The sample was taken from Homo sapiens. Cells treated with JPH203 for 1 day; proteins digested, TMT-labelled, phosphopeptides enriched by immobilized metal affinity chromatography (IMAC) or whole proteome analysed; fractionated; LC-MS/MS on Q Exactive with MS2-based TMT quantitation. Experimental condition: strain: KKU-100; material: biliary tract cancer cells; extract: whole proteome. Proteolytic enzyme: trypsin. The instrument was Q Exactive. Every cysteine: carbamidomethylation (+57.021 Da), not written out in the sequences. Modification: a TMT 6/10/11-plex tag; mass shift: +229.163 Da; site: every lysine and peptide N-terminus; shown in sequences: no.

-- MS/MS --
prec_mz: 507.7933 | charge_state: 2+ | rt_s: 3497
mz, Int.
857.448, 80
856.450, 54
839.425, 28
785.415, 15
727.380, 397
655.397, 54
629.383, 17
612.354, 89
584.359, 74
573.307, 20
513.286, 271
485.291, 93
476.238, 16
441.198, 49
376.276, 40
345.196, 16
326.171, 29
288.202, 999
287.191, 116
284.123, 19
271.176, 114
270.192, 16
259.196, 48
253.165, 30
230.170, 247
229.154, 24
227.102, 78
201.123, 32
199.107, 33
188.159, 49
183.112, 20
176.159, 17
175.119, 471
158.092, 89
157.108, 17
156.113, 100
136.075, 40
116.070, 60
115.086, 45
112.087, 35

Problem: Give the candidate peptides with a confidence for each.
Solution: GPEVDIR - very strong, 98%

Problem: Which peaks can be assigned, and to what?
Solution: R-NH3 immonium = 112.09, y1-H2O = 157.11, y1-NH3 = 158.09, y1 = 175.12, internal-PE-CO = 199.11, internal-PE = 227.10, cleaved tag = 230.17, a1 = 259.20, y2-H2O = 270.19, y2-NH3 = 271.18, b1 = 287.19, y2 = 288.20, internal-PEV = 326.17, internal-PEVD = 441.20, a3 = 485.29, b3 = 513.29, a4 = 584.36, b4 = 612.35, b5 = 727.38

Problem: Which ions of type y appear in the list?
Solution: y1 and y2.

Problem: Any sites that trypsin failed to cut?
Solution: No.

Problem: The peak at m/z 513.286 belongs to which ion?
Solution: It is b3 at m/z 513.286: the first 3 residues (GPE), charge 1+.